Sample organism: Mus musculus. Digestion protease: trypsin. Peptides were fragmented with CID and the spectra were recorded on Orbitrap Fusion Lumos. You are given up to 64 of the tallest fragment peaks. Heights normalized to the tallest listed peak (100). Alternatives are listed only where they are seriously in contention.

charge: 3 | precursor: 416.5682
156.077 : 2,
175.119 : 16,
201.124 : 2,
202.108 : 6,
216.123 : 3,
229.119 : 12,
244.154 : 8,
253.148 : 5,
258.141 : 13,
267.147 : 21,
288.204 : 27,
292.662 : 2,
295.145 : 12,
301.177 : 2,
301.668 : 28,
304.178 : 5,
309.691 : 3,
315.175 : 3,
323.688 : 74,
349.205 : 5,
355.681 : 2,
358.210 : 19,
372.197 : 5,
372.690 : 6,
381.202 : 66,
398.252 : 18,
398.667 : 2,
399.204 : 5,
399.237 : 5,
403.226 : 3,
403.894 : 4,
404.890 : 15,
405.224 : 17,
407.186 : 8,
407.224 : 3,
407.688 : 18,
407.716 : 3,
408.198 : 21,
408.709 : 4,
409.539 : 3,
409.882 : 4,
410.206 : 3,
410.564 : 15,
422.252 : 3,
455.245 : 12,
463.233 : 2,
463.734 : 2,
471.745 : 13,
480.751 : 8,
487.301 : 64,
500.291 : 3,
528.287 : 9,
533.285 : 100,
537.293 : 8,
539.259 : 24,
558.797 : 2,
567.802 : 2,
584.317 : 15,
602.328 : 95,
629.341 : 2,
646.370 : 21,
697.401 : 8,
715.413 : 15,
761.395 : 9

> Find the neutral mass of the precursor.
With 1.00728 as the proton mass, (m/z − 1.00728) × 3 = 1246.683 Da.

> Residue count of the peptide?
Residues: 10.

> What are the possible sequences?
1. RFTQLDAQLR (almost certain, 99%)

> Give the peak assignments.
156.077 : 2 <?>,
175.119 : 16 <y1>,
201.124 : 2 <internal-LD-CO>,
202.108 : 6 <?>,
216.123 : 3 <?>,
229.119 : 12 <internal-LD>,
244.154 : 8 <y4++>,
253.148 : 5 <?>,
258.141 : 13 <b4-H2O++>,
267.147 : 21 <b4++>,
288.204 : 27 <y2>,
292.662 : 2 <y5-H2O++>,
295.145 : 12 <?>,
301.177 : 2 <?>,
301.668 : 28 <y5++>,
304.178 : 5 <b2>,
309.691 : 3 <?>,
315.175 : 3 <b5-NH3++>,
323.688 : 74 <b5++>,
349.205 : 5 <y6-H2O++>,
355.681 : 2 <?>,
358.210 : 19 <y6++>,
372.197 : 5 <b6-H2O++>,
372.690 : 6 <b6-NH3++>,
381.202 : 66 <b6++>,
398.252 : 18 <y3-H2O>,
398.667 : 2 <?>,
399.204 : 5 <?>,
399.237 : 5 <y3-NH3>,
403.226 : 3 <?>,
403.894 : 4 <?>,
404.890 : 15 <?>,
405.224 : 17 <b3>,
407.186 : 8 <?>,
407.224 : 3 <?>,
407.688 : 18 <?>,
407.716 : 3 <b7-H2O++>,
408.198 : 21 <?>,
408.709 : 4 <?>,
409.539 : 3 <?>,
409.882 : 4 <?>,
410.206 : 3 <?>,
410.564 : 15 <prec-H2O+++>,
422.252 : 3 <?>,
455.245 : 12 <?>,
463.233 : 2 <?>,
463.734 : 2 <?>,
471.745 : 13 <b8-H2O++>,
480.751 : 8 <b8++>,
487.301 : 64 <y4>,
500.291 : 3 <?>,
528.287 : 9 <b9-H2O++>,
533.285 : 100 <b4>,
537.293 : 8 <b9++>,
539.259 : 24 <?>,
558.797 : 2 <?>,
567.802 : 2 <?>,
584.317 : 15 <y5-H2O>,
602.328 : 95 <y5>,
629.341 : 2 <b5-NH3>,
646.370 : 21 <b5>,
697.401 : 8 <y6-H2O>,
715.413 : 15 <y6>,
761.395 : 9 <b6>

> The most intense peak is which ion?
The signal at m/z 533.285 is annotated b4: the first 4 residues (RFTQ), charge 1+.

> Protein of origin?
RNA polymerase II elongation factor ELL (Ell, O08856), residues 530 to 539.